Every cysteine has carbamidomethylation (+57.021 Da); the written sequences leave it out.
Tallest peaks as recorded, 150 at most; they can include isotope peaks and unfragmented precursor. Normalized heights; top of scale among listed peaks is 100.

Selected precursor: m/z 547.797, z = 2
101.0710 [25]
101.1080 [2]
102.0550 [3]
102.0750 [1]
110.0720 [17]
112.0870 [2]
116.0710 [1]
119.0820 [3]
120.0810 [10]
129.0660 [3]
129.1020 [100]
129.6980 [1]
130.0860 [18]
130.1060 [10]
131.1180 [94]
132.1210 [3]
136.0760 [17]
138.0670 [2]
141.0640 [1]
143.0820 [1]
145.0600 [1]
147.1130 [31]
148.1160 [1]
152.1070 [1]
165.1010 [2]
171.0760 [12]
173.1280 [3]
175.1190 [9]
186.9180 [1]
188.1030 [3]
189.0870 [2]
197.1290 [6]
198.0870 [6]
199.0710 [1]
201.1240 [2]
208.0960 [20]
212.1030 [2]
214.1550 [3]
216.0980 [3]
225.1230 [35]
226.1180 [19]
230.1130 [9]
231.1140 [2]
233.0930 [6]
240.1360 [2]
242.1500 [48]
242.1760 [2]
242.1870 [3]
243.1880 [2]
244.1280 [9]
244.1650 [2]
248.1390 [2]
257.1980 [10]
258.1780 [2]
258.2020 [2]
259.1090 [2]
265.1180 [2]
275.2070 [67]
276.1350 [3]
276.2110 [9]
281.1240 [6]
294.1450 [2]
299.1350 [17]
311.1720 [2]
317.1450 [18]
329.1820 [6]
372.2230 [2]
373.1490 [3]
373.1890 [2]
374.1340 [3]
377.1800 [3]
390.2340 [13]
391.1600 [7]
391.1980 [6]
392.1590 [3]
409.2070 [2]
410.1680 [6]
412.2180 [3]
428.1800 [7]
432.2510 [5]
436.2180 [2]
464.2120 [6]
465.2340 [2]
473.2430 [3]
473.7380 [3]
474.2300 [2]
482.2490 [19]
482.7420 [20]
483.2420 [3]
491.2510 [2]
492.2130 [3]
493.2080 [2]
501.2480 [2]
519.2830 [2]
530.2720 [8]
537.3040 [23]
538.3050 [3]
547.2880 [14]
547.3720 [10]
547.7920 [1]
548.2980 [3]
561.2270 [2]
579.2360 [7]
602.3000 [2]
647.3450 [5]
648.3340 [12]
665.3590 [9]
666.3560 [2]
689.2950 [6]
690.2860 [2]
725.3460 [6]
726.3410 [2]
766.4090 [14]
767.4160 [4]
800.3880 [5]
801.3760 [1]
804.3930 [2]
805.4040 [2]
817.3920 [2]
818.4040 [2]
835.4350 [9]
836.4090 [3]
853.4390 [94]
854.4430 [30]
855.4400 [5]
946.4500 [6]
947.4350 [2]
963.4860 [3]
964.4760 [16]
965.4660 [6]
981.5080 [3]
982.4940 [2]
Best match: LQSTQFDKK
Match confidence: very high
Modifications: none
Formula: C48H79N13O16
Calculated mass: 1093.5768 Da
Share of listed intensity explained: 67%
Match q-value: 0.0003
Marked peaks:
ion	m/z
Q immonium	101.0710
K immonium	101.1080
Q immonium isotope	102.0750
F immonium	120.0810
y1-H2O	129.1020
y1-NH3	130.0860
y1-H2O isotope	130.1060
y1	147.1130
y1 isotope	148.1160
ST-H2O internal	171.0760
QS-CO internal	188.1030
ST internal	189.0870
QS-H2O internal	198.0870
TQ-H2O internal	212.1030
a2	214.1550
QS internal	216.0980
b2-NH3	225.1230
TQ internal	230.1130
TQ internal isotope	231.1140
b2	242.1500
DK internal	244.1280
QF-CO internal	248.1390
y2-H2O	257.1980
y2-NH3	258.1780
y2-H2O isotope	258.2020
y2	275.2070
QF internal	276.1350
y2 isotope	276.2110
QST-H2O internal	299.1350
b3-H2O	311.1720
QST internal	317.1450
b3	329.1820
y3-H2O	372.2230
TQF internal	377.1800
y3	390.2340
QFD internal	391.1600
FDK internal	391.1980
b4-H2O	412.2180
STQF internal	464.2120
y8-H2O(2+)	482.2490
y8-NH3(2+)	482.7420
y8-NH3(2+) isotope	483.2420
y8(2+)	491.2510
y4	537.3040
y4 isotope	538.3050
precursor(2+)	547.7920
y5-H2O	647.3450
y5-NH3	648.3340
y5	665.3590
y6	766.4090
y6 isotope	767.4160
y7-H2O	835.4350
y7-NH3	836.4090
y7	853.4390
y7 isotope	854.4430
y7 2nd isotope	855.4400
y8-H2O	963.4860
y8-NH3	964.4760
y8	981.5080

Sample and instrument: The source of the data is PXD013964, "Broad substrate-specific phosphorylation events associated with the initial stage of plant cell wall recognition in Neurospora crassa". Source species: Neurospora crassa. Experimental condition: strain: FGSC 2489; genotype: wild type; medium: Vogel's salts, pre-grown on 2% sucrose; treatment: glucomannodextrins; dose: 2 mM; time: 2 minute. The digest was prepared with trypsin. Source instrument: Q Exactive.